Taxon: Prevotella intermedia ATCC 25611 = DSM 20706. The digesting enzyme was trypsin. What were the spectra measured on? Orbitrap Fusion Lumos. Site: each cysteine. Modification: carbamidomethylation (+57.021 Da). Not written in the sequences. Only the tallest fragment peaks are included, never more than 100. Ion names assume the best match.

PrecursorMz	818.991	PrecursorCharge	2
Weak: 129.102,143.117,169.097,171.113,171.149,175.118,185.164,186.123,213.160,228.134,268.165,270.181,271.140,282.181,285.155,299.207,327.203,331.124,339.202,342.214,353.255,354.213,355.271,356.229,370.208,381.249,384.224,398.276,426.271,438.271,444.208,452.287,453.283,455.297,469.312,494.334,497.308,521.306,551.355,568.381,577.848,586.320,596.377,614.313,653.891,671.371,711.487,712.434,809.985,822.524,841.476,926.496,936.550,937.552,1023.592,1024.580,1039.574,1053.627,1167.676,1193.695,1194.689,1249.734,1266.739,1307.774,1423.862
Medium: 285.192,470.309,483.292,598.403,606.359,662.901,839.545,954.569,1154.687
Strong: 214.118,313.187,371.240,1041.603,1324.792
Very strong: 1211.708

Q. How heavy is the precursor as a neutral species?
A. The calculation (m/z − 1.00728) × 2 returns 1635.967 Da.

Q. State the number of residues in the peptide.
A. It contains 16 residues.

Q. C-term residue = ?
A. Arginine [R].

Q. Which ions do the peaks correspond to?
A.
- 175.118: y1 +R
- 371.240: y3 +PV
- 470.309: y4 +V
- 598.403: y5 +K
- 711.487: y6 +L
- 839.545: y7 +Q
- 954.569: y8 +D
- 1041.603: y9 +S
- 521.306: y9 2+
- 1154.687: y10 +I
- 577.848: y10 2+
- 1211.708: y11 +G
- 606.359: y11 2+
- 1324.792: y12 +I
- 662.901: y12 2+
- 1423.862: y13 +V
- 712.434: y13 2+
- 214.118: b3 +GGV
- 313.187: b4 +V
- 426.271: b5 +I
- 483.292: b6 +G
- 596.377: b7 +I
- 926.496: b10 +SDQ
- 1039.574: b11 +L
- 1167.676: b12 +K
- 1266.739: b13 +V
- 354.213: y3-NH3
- 453.283: y4-NH3
- 822.524: y7-NH3
- 937.552: y8-NH3
- 1023.592: y9-H2O
- 1024.580: y9-NH3
- 1193.695: y11-H2O
- 1194.689: y11-NH3
- 1307.774: y12-NH3
- 653.891: y12-H2O 2+
- 186.123: a3
- 285.192: a4
- 398.276: a5
- 455.297: a6
- 568.381: a7
- 809.985: precursor-H2O 2+
- 143.117: internal-IG-CO
- 171.113: internal-IG
- 185.164: internal-VI-CO
- 213.160: internal-VI
- 270.181: internal-VIG
- 331.124: internal-SDQ
- 444.208: internal-ISDQ
- 469.312: internal-QLKV

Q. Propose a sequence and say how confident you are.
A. {"GGVVIGISDQLKVPVR": "99%"}

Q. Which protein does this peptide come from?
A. Signal recognition particle receptor FtsY (ftsY, A0A2A6EEZ0), residues 276 to 291.

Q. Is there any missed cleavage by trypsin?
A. Total missed: 1 (after K12).